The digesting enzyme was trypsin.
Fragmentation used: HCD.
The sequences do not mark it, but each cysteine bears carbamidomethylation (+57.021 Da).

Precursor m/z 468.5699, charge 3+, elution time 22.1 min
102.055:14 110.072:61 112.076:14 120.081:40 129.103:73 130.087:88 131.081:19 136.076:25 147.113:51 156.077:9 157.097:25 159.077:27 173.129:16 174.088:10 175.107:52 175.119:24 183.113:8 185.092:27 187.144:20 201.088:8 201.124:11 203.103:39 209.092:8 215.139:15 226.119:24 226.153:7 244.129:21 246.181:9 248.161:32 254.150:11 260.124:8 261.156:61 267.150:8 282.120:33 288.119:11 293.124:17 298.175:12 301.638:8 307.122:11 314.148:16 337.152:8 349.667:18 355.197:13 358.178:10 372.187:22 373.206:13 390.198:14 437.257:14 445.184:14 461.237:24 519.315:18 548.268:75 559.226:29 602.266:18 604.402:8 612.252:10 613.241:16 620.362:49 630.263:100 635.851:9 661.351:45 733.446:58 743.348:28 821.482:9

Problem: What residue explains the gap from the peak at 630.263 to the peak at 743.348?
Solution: The match is leucine or isoleucine (L/I): gap 113.085, residue mass 113.084.

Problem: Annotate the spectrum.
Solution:
147.113,y1
261.156,y2
131.081,y2 2+
390.198,y3
461.237,y4
548.268,y5
661.351,y6
282.120,b3
445.184,b4
559.226,b5
630.263,b6
743.348,b7
129.103,y1-H2O
130.087,y1-NH3
244.129,y2-NH3
372.187,y3-H2O
612.252,b6-H2O
613.241,b6-NH3
307.122,b6-NH3 2+
602.266,a6
159.077,int. SA
173.129,int. LS-CO
183.113,int. LS-H2O
201.088,int. AE
201.124,int. LS
288.119,int. SAE
102.055,imm E
110.072,imm H
136.076,imm Y

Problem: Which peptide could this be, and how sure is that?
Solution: SGHYNALLSAENK
Confidence: very strong

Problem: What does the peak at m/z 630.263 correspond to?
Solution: m/z 630.263 is b6: the first 6 residues (SGHYNA), charge 1+.